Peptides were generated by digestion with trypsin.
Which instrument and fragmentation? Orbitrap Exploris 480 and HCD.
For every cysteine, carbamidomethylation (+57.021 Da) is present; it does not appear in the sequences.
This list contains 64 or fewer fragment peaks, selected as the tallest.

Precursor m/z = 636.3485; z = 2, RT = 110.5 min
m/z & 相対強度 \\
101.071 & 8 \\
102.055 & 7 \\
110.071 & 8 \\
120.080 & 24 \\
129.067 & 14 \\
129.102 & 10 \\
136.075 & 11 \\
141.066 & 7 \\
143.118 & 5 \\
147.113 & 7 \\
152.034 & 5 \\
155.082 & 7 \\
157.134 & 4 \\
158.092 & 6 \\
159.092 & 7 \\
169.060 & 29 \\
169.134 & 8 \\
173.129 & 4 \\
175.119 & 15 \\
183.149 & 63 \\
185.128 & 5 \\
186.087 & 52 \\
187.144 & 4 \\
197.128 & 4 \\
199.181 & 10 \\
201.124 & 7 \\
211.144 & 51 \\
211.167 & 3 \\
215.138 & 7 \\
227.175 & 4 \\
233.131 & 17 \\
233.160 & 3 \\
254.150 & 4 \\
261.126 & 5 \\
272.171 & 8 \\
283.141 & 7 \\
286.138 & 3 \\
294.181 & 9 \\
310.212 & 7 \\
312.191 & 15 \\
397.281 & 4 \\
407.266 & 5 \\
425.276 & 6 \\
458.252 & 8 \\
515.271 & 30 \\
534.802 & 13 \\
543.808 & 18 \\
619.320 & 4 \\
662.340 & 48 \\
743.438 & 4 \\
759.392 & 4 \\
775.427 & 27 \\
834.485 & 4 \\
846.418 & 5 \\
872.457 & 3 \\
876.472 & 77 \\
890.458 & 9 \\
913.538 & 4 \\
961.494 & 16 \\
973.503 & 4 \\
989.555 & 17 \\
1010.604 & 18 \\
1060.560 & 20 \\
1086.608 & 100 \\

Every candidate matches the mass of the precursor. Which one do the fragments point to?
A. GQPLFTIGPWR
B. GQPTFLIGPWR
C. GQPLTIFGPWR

C, peptide GQPLTIFGPWR.

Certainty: 99%
Fragment assignments:
- imm. Q, 101.071
- imm. F, 120.080
- internal GP, 155.082
- a2+, 158.092
- imm. W, 159.092
- b2-NH3+, 169.060
- y1+, 175.119
- internal PL-CO, 183.149
- b2+, 186.087
- internal LT-CO, 187.144
- internal LT-H2O, 197.128
- internal PL, 211.144
- internal LT, 215.138
- b3+, 283.141
- internal PLT-H2O, 294.181
- internal PLT, 312.191
- internal PLTI, 425.276
- y3+, 458.252
- y4+, 515.271
- y9-H2O++, 534.802
- y9++, 543.808
- y5+, 662.340
- y6+, 775.427
- y7+, 876.472
- y8+, 989.555
- y9+, 1086.608